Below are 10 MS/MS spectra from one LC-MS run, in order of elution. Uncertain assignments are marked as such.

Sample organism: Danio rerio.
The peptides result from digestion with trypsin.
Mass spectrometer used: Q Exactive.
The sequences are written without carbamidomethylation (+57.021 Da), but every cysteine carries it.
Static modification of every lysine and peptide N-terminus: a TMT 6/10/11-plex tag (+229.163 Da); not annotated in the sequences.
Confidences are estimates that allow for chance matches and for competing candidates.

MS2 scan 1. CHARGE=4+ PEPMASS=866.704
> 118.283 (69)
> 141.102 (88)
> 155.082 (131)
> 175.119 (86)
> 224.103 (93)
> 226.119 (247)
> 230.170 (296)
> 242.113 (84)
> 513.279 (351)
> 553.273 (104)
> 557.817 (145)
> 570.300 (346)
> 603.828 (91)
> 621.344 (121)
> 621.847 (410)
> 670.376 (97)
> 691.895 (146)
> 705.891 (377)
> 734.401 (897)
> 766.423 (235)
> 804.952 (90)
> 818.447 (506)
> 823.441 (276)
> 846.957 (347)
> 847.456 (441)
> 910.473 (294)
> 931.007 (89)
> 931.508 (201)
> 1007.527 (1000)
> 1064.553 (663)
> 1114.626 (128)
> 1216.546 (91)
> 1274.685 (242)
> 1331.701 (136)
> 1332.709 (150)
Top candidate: GP[+15.9949]AGGKGDAGPAGPAGPAGNTGPLGPSGPVGPP[+15.9949]GAR, probability 70%
Fragment ions: {"155.082": "internal GP", "175.119": "y1", "226.119": "internal AGP", "230.170": "tag ion", "242.113": "internal P[+15.9949]AG", "513.279": "y5", "553.273": "y6-NH3", "557.817": "b8²⁺", "570.300": "y6", "621.847": "b10²⁺", "670.376": "b11²⁺", "705.891": "b12²⁺", "734.401": "b13²⁺", "766.423": "y8", "818.447": "b15²⁺", "823.441": "y9", "846.957": "b16²⁺", "847.456": "b16²⁺ iso1", "910.473": "y10", "931.007": "b18²⁺", "1007.527": "y11", "1064.553": "y12", "1114.626": "b8", "1274.685": "y14", "1331.701": "y15", "1332.709": "y15 iso1"}

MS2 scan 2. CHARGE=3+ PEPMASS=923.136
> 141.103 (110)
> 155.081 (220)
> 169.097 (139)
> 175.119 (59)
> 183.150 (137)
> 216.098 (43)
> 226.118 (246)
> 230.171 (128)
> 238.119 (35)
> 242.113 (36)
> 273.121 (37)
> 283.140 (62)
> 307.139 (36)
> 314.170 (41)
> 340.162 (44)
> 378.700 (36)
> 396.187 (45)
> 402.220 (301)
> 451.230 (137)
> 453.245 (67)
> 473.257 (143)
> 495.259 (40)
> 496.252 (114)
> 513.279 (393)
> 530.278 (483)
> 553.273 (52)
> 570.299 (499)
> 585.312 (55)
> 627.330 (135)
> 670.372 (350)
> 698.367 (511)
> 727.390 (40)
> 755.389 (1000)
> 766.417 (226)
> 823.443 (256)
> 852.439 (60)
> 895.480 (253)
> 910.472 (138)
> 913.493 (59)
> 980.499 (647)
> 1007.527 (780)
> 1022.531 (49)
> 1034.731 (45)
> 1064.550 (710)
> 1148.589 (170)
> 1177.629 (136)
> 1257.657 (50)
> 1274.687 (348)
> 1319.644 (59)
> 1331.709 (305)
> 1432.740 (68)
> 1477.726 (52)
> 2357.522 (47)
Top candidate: GDAGPAGPAGP[+15.9949]AGNTGPLGPSGPVGPP[+15.9949]GAR, probability 45%; alternatively GDAGPAGPAGPAGNTGP[+15.9949]LGPSGPVGPP[+15.9949]GAR, probability 20%
Fragment ions under the best match: {"141.103": "internal PA-CO", "155.081": "internal GP", "169.097": "internal PA", "175.119": "y1", "216.098": "internal NT", "226.118": "internal AGP", "230.171": "tag ion", "242.113": "internal AGP[+15.9949]", "273.121": "internal GNT", "283.140": "internal GPAG", "402.220": "b2", "451.230": "internal PAGPAG", "473.257": "b3", "495.259": "y11-H2O²⁺", "496.252": "y5-NH3", "513.279": "y5", "530.278": "b4", "553.273": "y6-NH3", "570.299": "y6", "627.330": "b5", "670.372": "a6", "698.367": "b6", "727.390": "a7", "755.389": "b7", "766.417": "y8", "823.443": "y9", "852.439": "b8", "910.472": "y10", "980.499": "b10", "1007.527": "y11", "1064.550": "y12", "1177.629": "y13", "1257.657": "y14-NH3", "1274.687": "y14", "1331.709": "y15"}

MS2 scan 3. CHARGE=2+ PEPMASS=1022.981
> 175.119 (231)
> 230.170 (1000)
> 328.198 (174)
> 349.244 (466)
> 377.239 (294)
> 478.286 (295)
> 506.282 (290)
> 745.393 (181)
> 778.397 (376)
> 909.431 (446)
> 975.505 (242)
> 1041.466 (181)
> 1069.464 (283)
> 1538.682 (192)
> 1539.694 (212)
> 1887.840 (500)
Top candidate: FETGNMCMVTGGANLGR as its M+1 isotope, probability 90%
Chemical formula: C81[13C]4H139N24[15N]O27S3; Intensity explained: 91%; Bond coverage: 7 of 16; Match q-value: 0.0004; Protein: Small ribosomal subunit protein eS4 (rps4x, Q642H9); Location: 175-191; Organism: Danio rerio; Order not shown by the fragments: T3-N5, M8-V9, T10-G16
Fragment ions: {"175.119": "y1", "230.170": "tag ion", "328.198": "y3-NH3", "349.244": "a1", "377.239": "b1", "478.286": "a2", "506.282": "b2", "745.393": "y8", "778.397": "b5", "909.431": "b6", "975.505": "y10", "1041.466": "a7", "1069.464": "b7", "1538.682": "y15", "1539.694": "y15 iso1"}

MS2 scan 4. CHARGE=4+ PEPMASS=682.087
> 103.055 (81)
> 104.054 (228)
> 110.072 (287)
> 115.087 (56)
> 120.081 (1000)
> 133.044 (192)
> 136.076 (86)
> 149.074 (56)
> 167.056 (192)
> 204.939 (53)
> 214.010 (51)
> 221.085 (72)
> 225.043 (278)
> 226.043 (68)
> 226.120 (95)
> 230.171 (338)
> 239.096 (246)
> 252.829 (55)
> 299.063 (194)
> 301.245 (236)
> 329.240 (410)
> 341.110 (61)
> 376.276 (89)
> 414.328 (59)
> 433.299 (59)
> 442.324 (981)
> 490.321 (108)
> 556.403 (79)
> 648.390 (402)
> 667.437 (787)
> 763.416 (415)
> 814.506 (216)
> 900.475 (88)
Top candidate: VIPQFMCQGGDFTNHN[+0.9840]GTGGK as its M+1 isotope, probability 90%
Chemical formula: C112[13C]8H184N30[15N]2O36S2; Intensity explained: 79%; Bond coverage: 10 of 20; Order not shown by the fragments: P3-Q4, M6-N14, G17-T18
Fragment ions: {"104.054": "imm. M", "110.072": "imm. H", "120.081": "imm. F", "133.044": "imm. C(cam)", "226.120": "internal PQ", "230.171": "tag ion", "301.245": "a1", "329.240": "b1", "376.276": "y1", "414.328": "a2", "433.299": "y2", "442.324": "b2", "490.321": "y3", "648.390": "y5", "667.437": "b4", "763.416": "y6", "814.506": "b5", "900.475": "y7"}

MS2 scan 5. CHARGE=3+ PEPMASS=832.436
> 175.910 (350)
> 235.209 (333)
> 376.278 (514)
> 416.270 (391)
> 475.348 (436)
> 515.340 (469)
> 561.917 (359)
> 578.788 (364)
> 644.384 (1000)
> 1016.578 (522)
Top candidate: SVVEITNACFEPANQMVK, probability 90%
Chemical formula: C103[13C]8H181N25[15N]2O33S2; Intensity explained: 70%; Bond coverage: 6 of 17; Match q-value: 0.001; Protein: Tubulin alpha chain (tuba7l, Q6GQM1); Location: 287-304; Organism: Danio rerio; Order not shown by the fragments: S1-V2, I5-E11, P12-M16
Fragment ions: {"376.278": "y1", "416.270": "b2", "475.348": "y2", "515.340": "b3", "644.384": "b4", "1016.578": "y7"}

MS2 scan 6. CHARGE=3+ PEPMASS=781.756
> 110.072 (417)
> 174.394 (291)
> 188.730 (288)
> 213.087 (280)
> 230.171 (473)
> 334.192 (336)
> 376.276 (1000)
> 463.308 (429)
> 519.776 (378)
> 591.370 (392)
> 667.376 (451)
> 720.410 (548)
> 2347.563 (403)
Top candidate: HTQALEELTEQLEQSK as its M+1 isotope, probability 90%
Chemical formula: C95[13C]8H170N24[15N]2O35; Intensity explained: 78%; Bond coverage: 6 of 15; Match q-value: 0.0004; Protein: Myosin-11a (myh11a, Q4U0S2); Location: 1199-1214; Organism: Danio rerio; Order not shown by the fragments: H1-A4, L5-E7, L8-L12
Fragment ions: {"110.072": "imm. H", "230.171": "tag ion", "334.192": "b4²⁺", "376.276": "y1", "463.308": "y2", "519.776": "b7²⁺", "591.370": "y3", "667.376": "b4", "720.410": "y4"}

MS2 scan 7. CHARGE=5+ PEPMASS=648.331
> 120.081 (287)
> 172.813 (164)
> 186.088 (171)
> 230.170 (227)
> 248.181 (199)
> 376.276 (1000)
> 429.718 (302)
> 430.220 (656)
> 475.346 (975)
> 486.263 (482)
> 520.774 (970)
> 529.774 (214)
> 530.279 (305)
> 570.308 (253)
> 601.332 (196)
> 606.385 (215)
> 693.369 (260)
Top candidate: AYHEQLSVVEITNACFEPANQMVK as its M+1 isotope, probability 80%; alternatively AYHEQLSVPEITNACFEPANQMVK as its M+3 isotope, probability 10%
Fragment ions under the best match: {"120.081": "imm. F", "186.088": "internal NA", "230.170": "tag ion", "376.276": "y1", "429.718": "b5²⁺", "430.220": "b5²⁺ iso1", "475.346": "y2", "486.263": "b6²⁺", "520.774": "b7-H2O²⁺", "529.774": "b7²⁺", "530.279": "b7²⁺ iso1", "570.308": "b8-H2O²⁺", "601.332": "b3", "606.385": "y3", "693.369": "b10²⁺"}

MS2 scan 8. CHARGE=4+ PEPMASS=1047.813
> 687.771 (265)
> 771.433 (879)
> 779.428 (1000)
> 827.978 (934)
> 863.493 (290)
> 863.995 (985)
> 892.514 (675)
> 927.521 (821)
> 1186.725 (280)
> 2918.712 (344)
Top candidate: NSKPVTTPEEIAQVATISANGDTEVGNIISNAMK as its M+1 isotope, probability 50%; alternatively NSKPVTTPEEIAQVATISAN[+0.9840]GDTEVGNIISNAMK, probability 10%
Fragment ions under the best match: {"771.433": "b10²⁺", "779.428": "y5", "827.978": "b11²⁺", "863.493": "b12²⁺", "863.995": "b12²⁺ iso1", "892.514": "y6", "927.521": "b13²⁺", "1186.725": "b7"}

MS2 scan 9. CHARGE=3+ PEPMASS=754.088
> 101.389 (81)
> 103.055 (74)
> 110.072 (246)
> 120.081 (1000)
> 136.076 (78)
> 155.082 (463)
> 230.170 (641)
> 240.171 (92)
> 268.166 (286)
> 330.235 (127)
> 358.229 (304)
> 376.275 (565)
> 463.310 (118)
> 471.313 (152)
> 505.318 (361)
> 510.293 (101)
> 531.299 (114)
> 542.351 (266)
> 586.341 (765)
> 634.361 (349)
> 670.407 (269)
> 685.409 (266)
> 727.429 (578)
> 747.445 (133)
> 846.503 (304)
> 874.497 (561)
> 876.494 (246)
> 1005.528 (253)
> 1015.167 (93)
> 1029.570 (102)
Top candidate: QIAQGFPGLIEELEEK as its M+1 isotope, probability 99%
Chemical formula: C97[13C]8H169N21[15N]2O31; Intensity explained: 77%; Bond coverage: 12 of 15; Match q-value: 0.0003; Protein: Uncharacterized protein si:ch211-14a17.10 isoform X1 (si:ch211-14a17.10, A0AC58HQF3); Location: 739-754; Organism: Danio rerio; Order not shown by the fragments: P7-I10
Fragment ions: {"120.081": "imm. F", "155.082": "internal PG", "230.170": "tag ion", "268.166": "internal PGL", "330.235": "a1", "358.229": "b1", "376.275": "y1", "471.313": "b2", "505.318": "y2", "510.293": "internal PGLIE", "542.351": "b3", "634.361": "y3", "670.407": "b4", "727.429": "b5", "747.445": "y4", "846.503": "a6", "874.497": "b6", "876.494": "y5", "1005.528": "y6"}

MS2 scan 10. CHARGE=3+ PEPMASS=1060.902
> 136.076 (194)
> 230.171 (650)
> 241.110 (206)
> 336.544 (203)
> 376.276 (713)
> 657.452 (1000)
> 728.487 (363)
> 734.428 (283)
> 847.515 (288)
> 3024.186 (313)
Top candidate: IVEYLQSLSDITAMTGDGVNDAPALK as its M+1 isotope, probability 60%
Fragment ions: {"136.076": "imm. Y", "230.171": "tag ion", "376.276": "y1", "657.452": "y4", "728.487": "y5", "734.428": "b4", "847.515": "b5"}